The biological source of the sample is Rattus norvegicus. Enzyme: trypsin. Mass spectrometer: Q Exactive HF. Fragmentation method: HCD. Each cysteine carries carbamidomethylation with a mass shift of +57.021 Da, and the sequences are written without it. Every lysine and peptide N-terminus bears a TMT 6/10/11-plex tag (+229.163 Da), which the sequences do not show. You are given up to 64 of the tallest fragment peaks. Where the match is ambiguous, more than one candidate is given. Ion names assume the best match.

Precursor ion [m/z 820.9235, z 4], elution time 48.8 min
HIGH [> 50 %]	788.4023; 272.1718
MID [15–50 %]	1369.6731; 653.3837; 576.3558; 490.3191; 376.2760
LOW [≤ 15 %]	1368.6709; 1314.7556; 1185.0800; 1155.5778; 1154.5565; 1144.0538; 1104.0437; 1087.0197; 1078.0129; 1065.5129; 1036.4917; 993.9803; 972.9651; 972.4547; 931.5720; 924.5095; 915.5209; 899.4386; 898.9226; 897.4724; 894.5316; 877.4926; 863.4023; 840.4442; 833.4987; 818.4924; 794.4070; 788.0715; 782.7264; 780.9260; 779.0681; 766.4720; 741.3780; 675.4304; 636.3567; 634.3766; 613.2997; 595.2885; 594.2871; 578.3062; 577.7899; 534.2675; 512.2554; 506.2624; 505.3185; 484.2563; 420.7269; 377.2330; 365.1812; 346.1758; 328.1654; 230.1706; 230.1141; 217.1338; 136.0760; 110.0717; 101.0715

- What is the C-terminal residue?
  That is lysine (K).

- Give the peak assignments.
  y_1 +K	376.2760
y_2 +N	490.3191
y_3 +Y	653.3837
y_4 +I	766.4720
y_5 +Q	894.5316
b_3 +AYN	578.3062
b_4 +Y	741.3780
b_5 +V	840.4442
b_6 +G	897.4724
b_8 +QE	1154.5565
b_10 +VD	1368.6709
b_13++ +GYH	863.4023
b_14++ +A	898.9226
b_15++ +F	972.4547
b_16++ +Q	1036.4917
b_17++ +T	1087.0197
y_3-NH3	636.3567
y_5-NH3	877.4926
b_17-H2O++	1078.0129
b_19-H2O++	1185.0800
int(TQIY)	506.2624
immonium Q	101.0715
immonium H	110.0717
immonium Y	136.0760
cleaved tag	230.1706

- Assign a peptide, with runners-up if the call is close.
  AYNYVGQEVDGYHAFQTLTQIYNK (confidence 99%)

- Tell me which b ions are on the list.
  b3, b4, b5, b6, b8, b10, b13, b14, b15, b16 and b17.

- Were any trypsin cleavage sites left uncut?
  None.